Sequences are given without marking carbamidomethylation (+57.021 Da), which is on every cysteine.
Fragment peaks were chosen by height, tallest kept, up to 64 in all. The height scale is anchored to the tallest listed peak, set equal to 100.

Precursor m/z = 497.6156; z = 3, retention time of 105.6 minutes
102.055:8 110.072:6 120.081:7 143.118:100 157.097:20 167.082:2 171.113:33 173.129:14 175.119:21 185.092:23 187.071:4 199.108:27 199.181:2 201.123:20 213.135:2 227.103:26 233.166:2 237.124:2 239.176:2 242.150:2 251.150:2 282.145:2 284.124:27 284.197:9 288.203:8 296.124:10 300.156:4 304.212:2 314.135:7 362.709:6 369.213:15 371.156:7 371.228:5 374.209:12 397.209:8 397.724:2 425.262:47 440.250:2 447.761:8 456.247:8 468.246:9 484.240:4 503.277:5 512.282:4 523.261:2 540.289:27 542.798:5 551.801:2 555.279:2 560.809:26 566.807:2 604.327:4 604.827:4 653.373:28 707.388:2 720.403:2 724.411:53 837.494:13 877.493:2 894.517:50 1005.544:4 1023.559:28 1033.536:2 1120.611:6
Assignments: y_1 175.12, y_2 288.20, y_3 425.26, y_3(2+) 213.14, y_4 540.29, y_5 653.37, y_6 724.41, y_6(2+) 362.71, y_7 837.49, y_8 894.52, y_8(2+) 447.76, y_9 1023.56, y_9(2+) 512.28, y_10 1120.61, y_10(2+) 560.81, y_11(2+) 604.33, b_2 171.11, b_3 284.20, b_4 371.23, y_4-17 523.26, y_6-17 707.39, y_8-17 877.49, y_9-18 1005.54, y_9-18(2+) 503.28, y_10-18(2+) 551.80, a_2 143.12, internal SP-28 157.10, internal SP-18 167.08, internal IS-28 173.13, internal SP 185.09, internal EG 187.07, internal PE-28 199.11, internal IS 201.12, internal PE 227.10, internal GLA 242.15, internal HI 251.15, internal EGL-18 282.15, internal PEG 284.12, internal SPE-18 296.12, internal EGL 300.16, internal SPE 314.14, internal SPEG 371.16, internal PEGL 397.21, internal PEGLA 468.25, E immonium 102.06, H immonium 110.07, y_11(2+) 13C 604.83
Peptide matches:
- GLISPEGLAIDHIR - near certain, 99%
Mods: none
Share of listed intensity explained: 91%
Bonds covered: 12 of 13
Peptide ends: one end was not made by the enzyme
Residues whose order the peaks leave open: G1-L2

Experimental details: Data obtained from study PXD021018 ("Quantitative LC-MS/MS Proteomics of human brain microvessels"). Species of origin: Homo sapiens. Sample details: material: brain microvessels; extract: tryptic peptides (FASP). Protease used: trypsin. Fragmentation was carried out by HCD, with Q Exactive HF as the instrument.